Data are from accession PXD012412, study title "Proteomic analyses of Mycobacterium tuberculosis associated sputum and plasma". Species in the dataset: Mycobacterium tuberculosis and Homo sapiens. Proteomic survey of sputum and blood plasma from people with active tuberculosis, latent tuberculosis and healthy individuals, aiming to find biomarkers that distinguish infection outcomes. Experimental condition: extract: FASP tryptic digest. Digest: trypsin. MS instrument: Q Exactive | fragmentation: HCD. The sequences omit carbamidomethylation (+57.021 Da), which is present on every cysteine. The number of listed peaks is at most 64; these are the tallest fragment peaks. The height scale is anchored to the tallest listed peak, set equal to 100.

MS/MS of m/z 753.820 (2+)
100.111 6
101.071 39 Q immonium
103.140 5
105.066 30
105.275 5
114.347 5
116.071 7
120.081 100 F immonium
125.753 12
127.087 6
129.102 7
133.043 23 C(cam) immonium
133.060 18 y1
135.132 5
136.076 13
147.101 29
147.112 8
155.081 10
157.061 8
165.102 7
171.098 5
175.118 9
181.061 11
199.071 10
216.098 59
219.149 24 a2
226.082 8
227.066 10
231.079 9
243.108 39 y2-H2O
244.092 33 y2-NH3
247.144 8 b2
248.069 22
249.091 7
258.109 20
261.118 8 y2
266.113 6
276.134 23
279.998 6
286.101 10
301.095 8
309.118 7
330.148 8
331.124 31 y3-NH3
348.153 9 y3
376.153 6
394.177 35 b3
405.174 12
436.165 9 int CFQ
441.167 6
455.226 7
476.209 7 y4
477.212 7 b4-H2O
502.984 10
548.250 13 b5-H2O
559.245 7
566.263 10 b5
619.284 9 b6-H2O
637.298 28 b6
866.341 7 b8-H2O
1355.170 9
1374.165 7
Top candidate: FVM[+15.9949]TAASCFQSQN (99%)
Modifications: oxidation on M3
Elemental formula: C63H95N17O22S2
Calculated monoisotopic mass: 1505.6279 Da
Share of listed intensity explained: 50%
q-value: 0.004
Source protein: Azurocidin (AZU1, P20160)
Residues: 61-73
Peptide ends: one end was not made by the enzyme
Stretches of unproven order: F1-V2, T4-A5, S7-F9